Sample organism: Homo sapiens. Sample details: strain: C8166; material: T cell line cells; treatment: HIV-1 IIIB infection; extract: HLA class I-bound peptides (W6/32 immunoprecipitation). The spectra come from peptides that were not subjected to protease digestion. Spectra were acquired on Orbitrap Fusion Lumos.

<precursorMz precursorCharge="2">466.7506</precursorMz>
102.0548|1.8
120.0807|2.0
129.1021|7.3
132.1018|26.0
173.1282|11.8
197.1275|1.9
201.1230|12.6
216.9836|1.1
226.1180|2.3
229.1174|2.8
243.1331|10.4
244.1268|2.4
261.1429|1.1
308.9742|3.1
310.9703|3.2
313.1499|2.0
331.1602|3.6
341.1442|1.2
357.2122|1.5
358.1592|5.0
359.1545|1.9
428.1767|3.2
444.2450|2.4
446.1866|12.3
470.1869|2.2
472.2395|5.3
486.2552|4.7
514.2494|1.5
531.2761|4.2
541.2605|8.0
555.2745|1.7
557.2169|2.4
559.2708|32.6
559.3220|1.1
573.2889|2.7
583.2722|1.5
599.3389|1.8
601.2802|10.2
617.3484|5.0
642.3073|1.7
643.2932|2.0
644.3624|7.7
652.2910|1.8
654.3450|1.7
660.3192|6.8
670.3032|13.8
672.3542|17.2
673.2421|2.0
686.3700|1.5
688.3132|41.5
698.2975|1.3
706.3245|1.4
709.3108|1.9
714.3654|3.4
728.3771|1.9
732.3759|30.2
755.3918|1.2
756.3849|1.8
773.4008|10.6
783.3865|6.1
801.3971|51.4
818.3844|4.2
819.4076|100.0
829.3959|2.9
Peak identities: 132.1018 (y1 +L) | 261.1429 (y2 +E) | 617.3484 (y5 +KDL) | 732.3759 (y6 +D) | 819.4076 (y7 +S) | 201.1230 (b2 +IS) | 444.2450 (b4 +DK) | 559.2708 (b5 +D) | 672.3542 (b6 +L) | 801.3971 (b7 +E) | 243.1331 (y2-H2O) | 599.3389 (y5-H2O) | 714.3654 (y6-H2O) | 541.2605 (b5-H2O) | 654.3450 (b6-H2O) | 783.3865 (b7-H2O) | 173.1282 (a2) | 531.2761 (a5) | 644.3624 (a6) | 773.4008 (a7) | 229.1174 (int(DL)) | 244.1268 (int(DK)) | 313.1499 (int(SDK-H2O)) | 331.1602 (int(SDK)) | 357.2122 (int(KDL)) | 358.1592 (int(DLE)) | 359.1545 (int(DKD)) | 446.1866 (int(SDKD)) | 472.2395 (int(DKDL)) | 486.2552 (int(KDLE)) | 102.0548 (E immonium)
Assignment: ISDKDLEL
Chance of being right: 0.80
Other contenders: LSDKDIEL - 0.15
Leucine and isoleucine cannot be told apart here.
Neutral mass: 931.487 Da